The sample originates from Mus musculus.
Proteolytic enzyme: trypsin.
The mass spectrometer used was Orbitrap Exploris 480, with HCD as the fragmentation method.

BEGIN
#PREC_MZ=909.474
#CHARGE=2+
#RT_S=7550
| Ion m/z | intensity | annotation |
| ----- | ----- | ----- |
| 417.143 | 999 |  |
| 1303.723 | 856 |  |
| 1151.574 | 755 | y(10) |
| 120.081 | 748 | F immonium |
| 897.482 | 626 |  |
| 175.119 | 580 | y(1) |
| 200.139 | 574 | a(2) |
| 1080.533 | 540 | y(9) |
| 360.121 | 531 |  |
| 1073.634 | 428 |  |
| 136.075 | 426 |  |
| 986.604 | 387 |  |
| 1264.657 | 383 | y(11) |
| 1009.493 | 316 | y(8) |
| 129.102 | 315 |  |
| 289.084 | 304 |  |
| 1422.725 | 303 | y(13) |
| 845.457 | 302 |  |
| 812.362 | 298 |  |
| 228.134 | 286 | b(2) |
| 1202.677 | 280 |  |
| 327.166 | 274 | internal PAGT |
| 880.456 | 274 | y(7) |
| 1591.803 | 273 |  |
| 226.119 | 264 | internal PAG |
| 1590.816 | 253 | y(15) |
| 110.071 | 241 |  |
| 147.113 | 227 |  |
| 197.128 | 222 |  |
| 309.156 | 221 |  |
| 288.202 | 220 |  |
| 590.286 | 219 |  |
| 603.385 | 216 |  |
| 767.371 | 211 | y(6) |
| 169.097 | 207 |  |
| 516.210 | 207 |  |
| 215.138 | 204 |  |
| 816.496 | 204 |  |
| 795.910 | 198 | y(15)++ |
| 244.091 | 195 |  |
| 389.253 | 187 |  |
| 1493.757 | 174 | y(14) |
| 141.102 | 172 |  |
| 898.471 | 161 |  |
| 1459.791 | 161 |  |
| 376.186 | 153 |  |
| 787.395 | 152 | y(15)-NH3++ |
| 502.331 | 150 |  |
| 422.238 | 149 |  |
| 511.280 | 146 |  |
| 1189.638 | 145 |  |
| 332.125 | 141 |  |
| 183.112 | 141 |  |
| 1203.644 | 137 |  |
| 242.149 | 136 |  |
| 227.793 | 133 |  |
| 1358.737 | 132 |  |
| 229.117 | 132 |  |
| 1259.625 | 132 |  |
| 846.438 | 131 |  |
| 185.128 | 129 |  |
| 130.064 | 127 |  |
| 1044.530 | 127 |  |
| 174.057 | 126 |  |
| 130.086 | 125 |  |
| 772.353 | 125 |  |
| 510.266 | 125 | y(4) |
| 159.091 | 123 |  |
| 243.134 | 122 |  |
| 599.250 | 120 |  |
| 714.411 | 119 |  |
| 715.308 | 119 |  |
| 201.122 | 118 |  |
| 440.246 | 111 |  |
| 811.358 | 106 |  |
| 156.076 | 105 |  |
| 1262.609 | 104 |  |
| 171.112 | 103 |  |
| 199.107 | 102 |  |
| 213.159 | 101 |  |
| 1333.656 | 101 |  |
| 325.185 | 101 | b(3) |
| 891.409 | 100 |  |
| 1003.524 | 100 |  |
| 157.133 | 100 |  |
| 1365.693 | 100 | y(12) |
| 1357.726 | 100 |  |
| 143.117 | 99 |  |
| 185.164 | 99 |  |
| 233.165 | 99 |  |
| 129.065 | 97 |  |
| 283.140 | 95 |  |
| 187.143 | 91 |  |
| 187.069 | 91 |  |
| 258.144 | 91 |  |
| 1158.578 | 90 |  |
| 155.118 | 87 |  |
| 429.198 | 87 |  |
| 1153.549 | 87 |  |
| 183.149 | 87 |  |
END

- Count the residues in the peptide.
  17 residues long.

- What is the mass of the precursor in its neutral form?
  1816.933 Da = 2 × (m/z − 1.00728).

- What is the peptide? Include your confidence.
  NLPAGTLAAEIQETFSR
Match probability: 99%
Lower-ranked matches: none in contention

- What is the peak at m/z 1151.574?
  The annotation at m/z 1151.574 is y(10), which stands for the last 10 residues (AAEIQETFSR), charge 1+.

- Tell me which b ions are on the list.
  b2 and b3.

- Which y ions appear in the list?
  y1, y4, y6, y7, y8, y9, y10, y11, y12, y13, y14 and y15.

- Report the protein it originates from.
  Probable RNA-binding protein 19 (Rbm19, Q8R3C6), residues 590 to 606.